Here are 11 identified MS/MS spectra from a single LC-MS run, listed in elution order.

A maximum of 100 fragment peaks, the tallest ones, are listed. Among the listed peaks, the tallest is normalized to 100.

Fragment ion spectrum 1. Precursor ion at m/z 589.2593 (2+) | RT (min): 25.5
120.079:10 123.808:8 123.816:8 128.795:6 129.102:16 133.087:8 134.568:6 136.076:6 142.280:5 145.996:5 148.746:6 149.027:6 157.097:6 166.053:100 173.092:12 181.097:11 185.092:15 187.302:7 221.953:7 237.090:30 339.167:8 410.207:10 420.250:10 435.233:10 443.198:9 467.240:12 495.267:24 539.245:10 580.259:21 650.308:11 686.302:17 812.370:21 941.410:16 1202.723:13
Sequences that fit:
* SPAPGTTAEEAM[+15.9949] | strong
Annotation: y1 (166.053), y2 (237.090), b2 (185.092), b5 (410.207), b9 (812.370), b10 (941.410), y2-CH4SO (173.092), a2 (157.097), parent-H2O++ (580.259)

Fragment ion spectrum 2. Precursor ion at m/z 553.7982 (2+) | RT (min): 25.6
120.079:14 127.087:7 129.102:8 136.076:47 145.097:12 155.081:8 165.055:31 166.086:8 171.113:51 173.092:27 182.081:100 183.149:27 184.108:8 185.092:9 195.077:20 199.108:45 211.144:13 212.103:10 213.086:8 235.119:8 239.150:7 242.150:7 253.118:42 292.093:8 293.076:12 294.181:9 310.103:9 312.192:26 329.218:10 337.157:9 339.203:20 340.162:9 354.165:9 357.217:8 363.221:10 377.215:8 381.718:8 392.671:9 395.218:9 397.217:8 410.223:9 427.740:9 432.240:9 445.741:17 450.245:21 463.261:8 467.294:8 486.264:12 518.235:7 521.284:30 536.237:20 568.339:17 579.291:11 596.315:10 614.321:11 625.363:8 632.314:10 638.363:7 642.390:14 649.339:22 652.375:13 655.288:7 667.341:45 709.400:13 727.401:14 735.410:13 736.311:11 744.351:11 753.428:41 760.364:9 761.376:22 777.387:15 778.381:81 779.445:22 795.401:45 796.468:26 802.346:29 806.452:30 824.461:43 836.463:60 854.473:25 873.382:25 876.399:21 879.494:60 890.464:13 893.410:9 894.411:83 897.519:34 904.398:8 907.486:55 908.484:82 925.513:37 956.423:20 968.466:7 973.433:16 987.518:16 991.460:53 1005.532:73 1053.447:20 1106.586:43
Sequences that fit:
* TPLQKGQTAY | very strong
Annotation: y1 (182.081), y2 (253.118), y3 (354.165), y6 (667.341), y7 (795.401), y8 (908.484), y9 (1005.532), b2 (199.108), b3 (312.192), b6 (625.363), b7 (753.428), b7++ (377.215), b8 (854.473), b8++ (427.740), b9 (925.513), b9++ (463.261), y7-H2O (777.387), y8-H2O++ (445.741), y9-H2O (987.518), b3-H2O (294.181), b7-H2O (735.410), b8-H2O (836.463), a2 (171.113), a9 (897.519), parent (1106.586), internal-TA-CO (145.097), internal-TA-H2O (155.081), internal-TA (173.092), internal-PL-CO (183.149), internal-PL (211.144), internal-LQ (242.150), internal-PLQ (339.203), internal-PLQK (467.294), internal-PLQKGQ (652.375), immonium Y (136.076)
Another precursor seems to contribute: NPDEQARQF, 2+, precursor 552.76. Ions: y1 (166.086), b2 (212.103), y3 (450.245), y4 (521.284), y5 (649.339), y6 (778.381), y7 (893.410)

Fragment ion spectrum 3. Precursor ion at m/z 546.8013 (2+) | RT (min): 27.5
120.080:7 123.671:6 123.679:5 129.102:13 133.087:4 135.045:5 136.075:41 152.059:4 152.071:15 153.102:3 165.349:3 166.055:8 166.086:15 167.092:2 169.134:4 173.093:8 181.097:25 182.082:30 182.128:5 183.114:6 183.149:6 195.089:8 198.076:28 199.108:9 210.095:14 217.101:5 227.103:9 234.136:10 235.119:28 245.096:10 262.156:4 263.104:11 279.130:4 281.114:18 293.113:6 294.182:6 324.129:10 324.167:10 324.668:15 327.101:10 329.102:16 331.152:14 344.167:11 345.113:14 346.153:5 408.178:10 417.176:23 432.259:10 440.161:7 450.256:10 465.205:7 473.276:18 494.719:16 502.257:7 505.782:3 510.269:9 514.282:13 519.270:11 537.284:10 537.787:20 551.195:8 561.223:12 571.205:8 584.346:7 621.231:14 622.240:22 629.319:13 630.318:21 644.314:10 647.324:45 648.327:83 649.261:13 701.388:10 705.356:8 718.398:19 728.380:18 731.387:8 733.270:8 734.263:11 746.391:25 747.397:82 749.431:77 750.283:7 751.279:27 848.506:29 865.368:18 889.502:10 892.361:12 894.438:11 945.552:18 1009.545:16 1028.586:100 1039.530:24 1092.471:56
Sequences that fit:
* M[+15.9949]PVGKREIF | strong
Annotation: y1 (166.086), y6 (749.431), y7 (848.506), y8 (945.552), y8++ (473.276), b2 (245.096), b3 (344.167), b2-CH4SO (181.097), a2 (217.101), parent-H2O++ (537.787), immonium F (120.080), y1 isotope (167.092)

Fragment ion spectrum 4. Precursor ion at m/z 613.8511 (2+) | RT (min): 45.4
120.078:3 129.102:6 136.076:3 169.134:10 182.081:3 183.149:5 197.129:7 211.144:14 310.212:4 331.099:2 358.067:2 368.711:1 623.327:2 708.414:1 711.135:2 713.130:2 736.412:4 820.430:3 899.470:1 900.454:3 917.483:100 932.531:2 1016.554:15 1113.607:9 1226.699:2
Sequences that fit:
* IPVPGRTPNLY | very strong
Annotation: y1 (182.081), y7 (820.430), y8 (917.483), y9 (1016.554), y10 (1113.607), b2 (211.144), b3 (310.212), b9 (932.531), y8-H2O (899.470), y8-NH3 (900.454), a2 (183.149), internal-PV-CO (169.134), internal-PV (197.129), internal-PGRTPN (623.327), immonium Y (136.076)

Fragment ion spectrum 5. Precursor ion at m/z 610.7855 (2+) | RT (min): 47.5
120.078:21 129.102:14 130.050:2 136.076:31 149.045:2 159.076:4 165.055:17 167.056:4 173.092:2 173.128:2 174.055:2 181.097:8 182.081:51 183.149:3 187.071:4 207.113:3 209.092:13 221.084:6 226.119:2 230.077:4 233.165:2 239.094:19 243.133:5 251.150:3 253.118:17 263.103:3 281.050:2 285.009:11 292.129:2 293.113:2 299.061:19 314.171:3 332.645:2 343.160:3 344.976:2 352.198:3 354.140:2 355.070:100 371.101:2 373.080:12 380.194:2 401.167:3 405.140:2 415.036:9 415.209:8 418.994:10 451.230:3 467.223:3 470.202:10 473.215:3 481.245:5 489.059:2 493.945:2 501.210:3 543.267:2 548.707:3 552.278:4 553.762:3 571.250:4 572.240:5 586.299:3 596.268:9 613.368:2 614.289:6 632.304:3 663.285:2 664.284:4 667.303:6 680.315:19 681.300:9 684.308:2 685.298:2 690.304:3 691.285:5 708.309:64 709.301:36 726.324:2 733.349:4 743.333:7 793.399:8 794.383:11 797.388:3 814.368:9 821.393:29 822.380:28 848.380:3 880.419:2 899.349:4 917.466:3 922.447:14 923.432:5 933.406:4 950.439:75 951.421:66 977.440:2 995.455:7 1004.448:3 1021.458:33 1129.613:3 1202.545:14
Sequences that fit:
* QPFDTHLEAY | very strong
Annotation: y1 (182.081), y2 (253.118), y5 (632.304), y6 (733.349), y7 (848.380), y8 (995.455), b2 (226.119), b6 (726.324), y5-H2O (614.289), y8-H2O (977.440), b2-NH3 (209.092), b4-H2O (470.202), b5-H2O (571.250), b5-NH3 (572.240), b6-H2O (708.309), b6-NH3 (709.301), b7-H2O (821.393), b7-NH3 (822.380), b8-H2O (950.439), b8-NH3 (951.421), internal-LE (243.133), internal-HL (251.150), internal-FD (263.103), internal-LEA (314.171), internal-THL (352.198), internal-DTH (354.140), internal-HLE (380.194), internal-HLEA (451.230), internal-DTHL (467.223), internal-THLE (481.245), internal-FDTH (501.210), immonium Y (136.076)

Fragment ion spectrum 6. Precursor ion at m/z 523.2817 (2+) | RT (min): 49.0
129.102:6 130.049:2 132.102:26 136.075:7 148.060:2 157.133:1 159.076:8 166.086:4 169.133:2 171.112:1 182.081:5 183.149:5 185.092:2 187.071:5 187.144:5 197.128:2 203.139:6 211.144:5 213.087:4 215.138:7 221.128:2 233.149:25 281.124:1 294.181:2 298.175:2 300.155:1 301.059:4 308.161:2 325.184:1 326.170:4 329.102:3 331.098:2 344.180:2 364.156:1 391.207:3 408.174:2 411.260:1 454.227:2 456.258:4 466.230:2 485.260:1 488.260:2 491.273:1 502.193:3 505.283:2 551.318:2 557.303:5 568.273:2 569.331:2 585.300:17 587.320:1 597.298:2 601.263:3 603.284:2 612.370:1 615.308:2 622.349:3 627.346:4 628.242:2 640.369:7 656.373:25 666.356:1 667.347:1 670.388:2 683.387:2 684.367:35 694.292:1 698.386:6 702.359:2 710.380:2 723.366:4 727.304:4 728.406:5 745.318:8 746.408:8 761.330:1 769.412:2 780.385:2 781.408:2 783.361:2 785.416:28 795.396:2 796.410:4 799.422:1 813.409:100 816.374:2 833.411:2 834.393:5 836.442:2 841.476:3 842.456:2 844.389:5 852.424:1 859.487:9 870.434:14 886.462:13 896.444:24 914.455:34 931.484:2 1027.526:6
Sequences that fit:
* DAIREVETL | very strong
Annotation: y1 (132.102), y2 (233.149), y6 (746.408), y7 (859.487), b2 (187.071), b3 (300.155), b4 (456.258), b5 (585.300), b6 (684.367), b7 (813.409), b8 (914.455), y2-H2O (215.138), y3-H2O (344.180), y7-H2O (841.476), y7-NH3 (842.456), b5-NH3 (568.273), b6-H2O (666.356), b7-H2O (795.396), b8-H2O (896.444), a2 (159.076), a5 (557.303), a6 (656.373), a7 (785.416), a8 (886.462)

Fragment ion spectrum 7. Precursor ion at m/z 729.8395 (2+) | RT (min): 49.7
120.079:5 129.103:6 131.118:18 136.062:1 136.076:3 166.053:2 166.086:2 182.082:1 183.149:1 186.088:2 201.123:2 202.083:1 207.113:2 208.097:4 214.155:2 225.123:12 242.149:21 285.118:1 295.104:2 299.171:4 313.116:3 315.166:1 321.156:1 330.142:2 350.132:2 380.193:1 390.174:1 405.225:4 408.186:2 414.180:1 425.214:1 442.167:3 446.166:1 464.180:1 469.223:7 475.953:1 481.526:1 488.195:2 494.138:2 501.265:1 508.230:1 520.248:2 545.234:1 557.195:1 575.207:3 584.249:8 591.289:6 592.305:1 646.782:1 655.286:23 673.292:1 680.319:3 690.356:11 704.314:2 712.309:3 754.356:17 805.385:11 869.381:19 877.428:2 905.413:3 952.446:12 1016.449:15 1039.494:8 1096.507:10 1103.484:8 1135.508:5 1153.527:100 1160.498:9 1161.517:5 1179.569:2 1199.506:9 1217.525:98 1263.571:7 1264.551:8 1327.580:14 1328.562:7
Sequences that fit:
* LQGGSFDVADRM[+15.9949]F | very strong
Annotation: y1 (166.086), y3 (469.223), y4 (584.249), y5 (655.286), y6 (754.356), y7 (869.381), y8 (1016.449), y9 (1103.484), y10 (1160.498), y11 (1217.525), y12++ (673.292), b2 (242.149), b3 (299.171), y3-CH4SO (405.225), y4-CH4SO (520.248), y5-CH4SO (591.289), y6-CH4SO (690.356), y7-CH4SO (805.385), y8-CH4SO (952.446), y10-CH4SO (1096.507), y11-CH4SO (1153.527), y11-H2O (1199.506), y12-H2O (1327.580), y12-NH3 (1328.562), b2-NH3 (225.123), b5-H2O (425.214), a2 (214.155), internal-QG (186.088), internal-GGS (202.083), internal-QGGS (330.142), internal-SFD (350.132), immonium F (120.079)

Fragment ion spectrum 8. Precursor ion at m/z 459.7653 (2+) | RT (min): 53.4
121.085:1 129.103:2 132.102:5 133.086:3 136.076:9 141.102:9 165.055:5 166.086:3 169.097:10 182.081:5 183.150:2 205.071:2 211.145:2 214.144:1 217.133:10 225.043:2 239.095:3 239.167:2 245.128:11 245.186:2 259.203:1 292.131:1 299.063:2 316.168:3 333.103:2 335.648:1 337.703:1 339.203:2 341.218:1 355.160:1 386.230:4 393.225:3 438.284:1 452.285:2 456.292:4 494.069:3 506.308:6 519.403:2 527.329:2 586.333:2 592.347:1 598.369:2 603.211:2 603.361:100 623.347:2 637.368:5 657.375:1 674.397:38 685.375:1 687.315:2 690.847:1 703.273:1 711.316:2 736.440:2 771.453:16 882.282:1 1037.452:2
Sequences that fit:
* FPAPLARF | very strong
Annotation: y1 (166.086), y3 (393.225), y4 (506.308), y5 (603.361), y6 (674.397), y6++ (337.703), y7 (771.453), y7++ (386.230), b2 (245.128), b3 (316.168), y5-NH3 (586.333), y6-NH3 (657.375), a2 (217.133), internal-PA-CO (141.102), internal-PA (169.097), internal-PL-CO (183.150), internal-PL (211.145), internal-PLAR (438.284)

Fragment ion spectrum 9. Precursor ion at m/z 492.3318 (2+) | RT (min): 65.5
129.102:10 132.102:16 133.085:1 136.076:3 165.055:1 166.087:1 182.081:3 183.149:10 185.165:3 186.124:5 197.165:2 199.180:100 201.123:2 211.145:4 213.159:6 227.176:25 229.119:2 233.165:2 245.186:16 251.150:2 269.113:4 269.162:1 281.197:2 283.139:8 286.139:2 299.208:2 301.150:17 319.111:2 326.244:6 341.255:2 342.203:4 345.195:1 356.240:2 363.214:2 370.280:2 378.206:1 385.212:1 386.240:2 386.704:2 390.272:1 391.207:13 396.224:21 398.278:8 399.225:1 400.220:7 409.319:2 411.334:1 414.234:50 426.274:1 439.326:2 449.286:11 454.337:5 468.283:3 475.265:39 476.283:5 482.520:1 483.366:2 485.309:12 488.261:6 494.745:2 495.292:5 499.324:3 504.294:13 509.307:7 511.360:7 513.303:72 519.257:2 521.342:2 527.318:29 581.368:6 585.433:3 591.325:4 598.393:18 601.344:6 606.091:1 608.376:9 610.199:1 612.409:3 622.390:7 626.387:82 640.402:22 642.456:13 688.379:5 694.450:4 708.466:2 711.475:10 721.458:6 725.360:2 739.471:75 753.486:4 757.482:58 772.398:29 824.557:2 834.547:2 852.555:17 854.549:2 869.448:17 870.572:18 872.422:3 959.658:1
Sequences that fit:
* LLDGKLVLL | very strong
Annotation: y1 (132.102), y2 (245.186), y5 (585.433), y6 (642.456), y7 (757.482), y8 (870.572), b2 (227.176), b3 (342.203), b4 (399.225), b5 (527.318), b6 (640.402), b7 (739.471), b8 (852.555), y3-H2O (326.244), y4-H2O (439.326), b5-H2O (509.307), b6-H2O (622.390), b7-H2O (721.458), b8-H2O (834.547), a2 (199.180), a5 (499.324), a6 (612.409), a7 (711.475), a8 (824.557), internal-LV-CO (185.165), internal-GK (186.124), internal-LD-CO (201.123), internal-LV (213.159), internal-LD (229.119), internal-LDG (286.139), internal-GKL (299.208), internal-DGK (301.150), internal-KLV (341.255), internal-GKLV (398.278), internal-LDGK (414.234), internal-KLVL (454.337)

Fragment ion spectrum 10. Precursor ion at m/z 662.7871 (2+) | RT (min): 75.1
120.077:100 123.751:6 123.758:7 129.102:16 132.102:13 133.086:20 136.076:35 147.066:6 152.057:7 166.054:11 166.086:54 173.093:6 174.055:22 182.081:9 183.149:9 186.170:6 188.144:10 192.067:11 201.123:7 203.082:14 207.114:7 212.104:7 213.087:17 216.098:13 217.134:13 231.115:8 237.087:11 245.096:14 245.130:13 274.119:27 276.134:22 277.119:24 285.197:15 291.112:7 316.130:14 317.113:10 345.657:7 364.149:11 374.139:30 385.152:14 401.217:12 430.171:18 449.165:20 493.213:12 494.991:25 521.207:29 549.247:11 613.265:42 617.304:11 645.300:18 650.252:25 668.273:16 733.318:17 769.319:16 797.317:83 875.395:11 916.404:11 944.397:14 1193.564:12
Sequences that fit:
* FPM[+15.9949]EFEFSQF | very strong
Annotation: y1 (166.086), b2 (245.130), b4 (521.207), b5 (668.273), b6 (797.317), b7 (944.397), y2-H2O (276.134), y2-NH3 (277.119), y3-NH3 (364.149), b6-CH4SO (733.318), a2 (217.134), a4 (493.213), a6 (769.319), internal-PM[+15.9949]E (374.139), internal-PM[+15.9949]EFE (650.252)

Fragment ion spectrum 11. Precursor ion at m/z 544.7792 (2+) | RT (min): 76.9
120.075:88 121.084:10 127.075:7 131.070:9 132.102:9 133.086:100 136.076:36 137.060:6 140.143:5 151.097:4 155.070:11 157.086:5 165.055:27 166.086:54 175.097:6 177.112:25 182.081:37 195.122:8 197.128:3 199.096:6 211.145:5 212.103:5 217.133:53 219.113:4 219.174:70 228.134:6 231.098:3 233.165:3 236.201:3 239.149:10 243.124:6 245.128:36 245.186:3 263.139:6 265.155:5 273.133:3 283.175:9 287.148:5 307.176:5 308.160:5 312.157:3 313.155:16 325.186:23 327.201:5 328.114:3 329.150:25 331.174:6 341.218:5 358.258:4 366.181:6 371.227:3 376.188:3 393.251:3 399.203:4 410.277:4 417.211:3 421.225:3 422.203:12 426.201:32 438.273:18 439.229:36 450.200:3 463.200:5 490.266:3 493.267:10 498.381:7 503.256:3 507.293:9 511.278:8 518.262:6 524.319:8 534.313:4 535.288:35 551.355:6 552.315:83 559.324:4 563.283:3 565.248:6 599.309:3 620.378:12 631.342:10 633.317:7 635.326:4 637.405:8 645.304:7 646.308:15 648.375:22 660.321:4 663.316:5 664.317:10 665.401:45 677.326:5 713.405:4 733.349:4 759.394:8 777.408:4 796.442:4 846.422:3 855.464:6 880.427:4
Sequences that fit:
* M[+15.9949]PFATVIFF | strong
Annotation: y1 (166.086), y2 (313.155), b4 (463.200), b6 (663.316), y4-H2O (507.293), b4-CH4SO (399.203), b6-H2O (645.304), a6 (635.326)

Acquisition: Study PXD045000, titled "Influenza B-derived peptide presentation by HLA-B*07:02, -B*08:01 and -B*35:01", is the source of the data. The biological material was derived from Homo sapiens. Conditions of this sample: strain: C1R.B*35:01; material: B-lymphoblastoid cells; genotype: transfected with HLA-B*35:01; treatment: uninfected; extract: HLA class I peptides immunopurified with W6/32 antibody; fraction: pool 8. The workflow contained no protease digestion step. Mass spectrometer used: Q Exactive.